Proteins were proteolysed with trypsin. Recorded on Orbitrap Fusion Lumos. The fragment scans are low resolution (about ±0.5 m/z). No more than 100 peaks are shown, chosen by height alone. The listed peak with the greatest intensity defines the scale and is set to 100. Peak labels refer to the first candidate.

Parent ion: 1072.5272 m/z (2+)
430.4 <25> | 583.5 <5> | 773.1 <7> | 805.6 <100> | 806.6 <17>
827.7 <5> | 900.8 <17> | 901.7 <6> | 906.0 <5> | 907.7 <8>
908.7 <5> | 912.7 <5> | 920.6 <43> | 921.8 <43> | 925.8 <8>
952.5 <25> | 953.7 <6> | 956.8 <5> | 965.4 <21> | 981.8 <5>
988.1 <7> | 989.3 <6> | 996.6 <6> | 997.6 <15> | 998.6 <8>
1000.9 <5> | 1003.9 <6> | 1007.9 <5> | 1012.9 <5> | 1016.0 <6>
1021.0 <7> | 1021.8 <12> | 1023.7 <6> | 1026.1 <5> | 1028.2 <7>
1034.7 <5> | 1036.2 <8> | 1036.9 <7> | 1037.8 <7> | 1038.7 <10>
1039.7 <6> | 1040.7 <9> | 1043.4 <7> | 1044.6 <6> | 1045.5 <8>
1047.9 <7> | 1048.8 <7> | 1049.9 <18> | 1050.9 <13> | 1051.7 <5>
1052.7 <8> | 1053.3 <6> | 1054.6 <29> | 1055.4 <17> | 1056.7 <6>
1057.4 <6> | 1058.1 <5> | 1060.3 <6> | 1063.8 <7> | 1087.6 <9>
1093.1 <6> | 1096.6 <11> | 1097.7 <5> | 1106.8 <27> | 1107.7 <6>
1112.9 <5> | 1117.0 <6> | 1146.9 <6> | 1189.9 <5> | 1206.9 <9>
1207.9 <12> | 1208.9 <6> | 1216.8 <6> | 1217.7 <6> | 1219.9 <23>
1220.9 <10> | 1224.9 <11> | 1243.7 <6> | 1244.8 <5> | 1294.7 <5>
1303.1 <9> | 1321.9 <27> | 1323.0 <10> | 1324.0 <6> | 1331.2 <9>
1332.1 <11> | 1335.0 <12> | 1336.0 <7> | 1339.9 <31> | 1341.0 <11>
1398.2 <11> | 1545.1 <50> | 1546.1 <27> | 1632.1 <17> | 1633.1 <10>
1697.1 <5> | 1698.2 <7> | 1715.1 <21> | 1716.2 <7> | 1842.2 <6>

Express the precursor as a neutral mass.
Mass (neutral) 2143.040 Da, computed as (m/z − 1.00728) × 2.

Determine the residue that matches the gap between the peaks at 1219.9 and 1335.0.
Subtraction gives 115.1, which matches the residue mass of aspartate (D) (115.0).

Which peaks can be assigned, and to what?
430.4 → y4
583.5 → b6-NH3
773.1 → y13++
805.6 → y7
806.6 → y7 M+1
907.7 → b9-H2O
920.6 → y8
925.8 → b9
965.4 → y17++
1021.8 → b10-NH3
1038.7 → b10
1039.7 → b10 M+1
1063.8 → p-H2O++
1106.8 → y9
1107.7 → y9 M+1
1206.9 → b11-H2O
1207.9 → b11-NH3
1208.9 → b11-NH3 M+1
1219.9 → y10
1220.9 → y10 M+1
1224.9 → b11
1321.9 → b12-H2O
1323.0 → b12-H2O M+1
1335.0 → y11
1336.0 → y11 M+1
1339.9 → b12
1341.0 → b12 M+1
1545.1 → y13
1546.1 → y13 M+1
1632.1 → y14
1633.1 → y14 M+1
1697.1 → b15-H2O
1715.1 → b15
1716.2 → b15 M+1
1842.2 → y16

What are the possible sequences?
QSSPLSPLDLWDPFMPASR, probability 99%

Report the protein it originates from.
SHSP domain-containing protein (SELMODRAFT_172034, D8RJR5), residues 6 to 24.

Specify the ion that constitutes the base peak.
The ion y7 accounts for m/z 805.6: the last 7 residues (PFMPASR), charge 1+.